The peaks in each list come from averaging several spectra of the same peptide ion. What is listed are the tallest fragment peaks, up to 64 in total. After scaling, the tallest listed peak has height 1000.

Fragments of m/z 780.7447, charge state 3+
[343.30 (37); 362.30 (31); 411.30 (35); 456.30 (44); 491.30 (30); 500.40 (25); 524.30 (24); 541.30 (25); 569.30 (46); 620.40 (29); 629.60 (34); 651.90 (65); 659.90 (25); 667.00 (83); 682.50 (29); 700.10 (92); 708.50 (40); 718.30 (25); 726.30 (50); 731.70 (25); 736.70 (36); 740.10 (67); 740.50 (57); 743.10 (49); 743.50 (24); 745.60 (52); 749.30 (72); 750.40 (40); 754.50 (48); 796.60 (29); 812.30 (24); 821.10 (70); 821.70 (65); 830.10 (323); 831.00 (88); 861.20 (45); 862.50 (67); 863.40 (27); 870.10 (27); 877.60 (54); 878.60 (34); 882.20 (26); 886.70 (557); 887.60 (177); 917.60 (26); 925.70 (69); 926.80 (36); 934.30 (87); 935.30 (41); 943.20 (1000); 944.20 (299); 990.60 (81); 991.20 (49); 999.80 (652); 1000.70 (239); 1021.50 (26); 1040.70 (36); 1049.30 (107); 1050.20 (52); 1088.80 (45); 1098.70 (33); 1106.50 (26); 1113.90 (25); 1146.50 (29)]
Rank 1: GGEVILLENLRFHIEEEGSAK
Chance of being right: 0.99
Mods: none
Formula: C103H166N28O34
Monoisotopic mass: 2339.2121 Da
Explained intensity: 62%
Bonds covered: 12 of 20
Protein: Phosphoglycerate kinase (pgk1, O60101)
Protein positions: 112-132
Stretches of unproven order: E8-L10, R11-H13, G18-K21
What each peak is: {"343.30": "b4", "362.30": "y4", "456.30": "b5", "491.30": "y5", "569.30": "b6", "620.40": "y6", "651.90": "y11++", "667.00": "y17+++", "682.50": "b7", "700.10": "y18+++ or y12-NH3++", "740.10": "b13++", "749.30": "y7", "750.40": "y7 M+1", "796.60": "b14++", "830.10": "y14++", "861.20": "b15++", "862.50": "y8", "863.40": "y8 M+1", "886.70": "y15++", "934.30": "y16-H2O++", "943.20": "y16++", "999.80": "y17++ or y9", "1049.30": "y18++", "1113.90": "y19++"}

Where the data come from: The biological material was derived from Schizosaccharomyces pombe. The fragments were produced by CID. Fragment masses are of low resolution, good to about 0.5 m/z.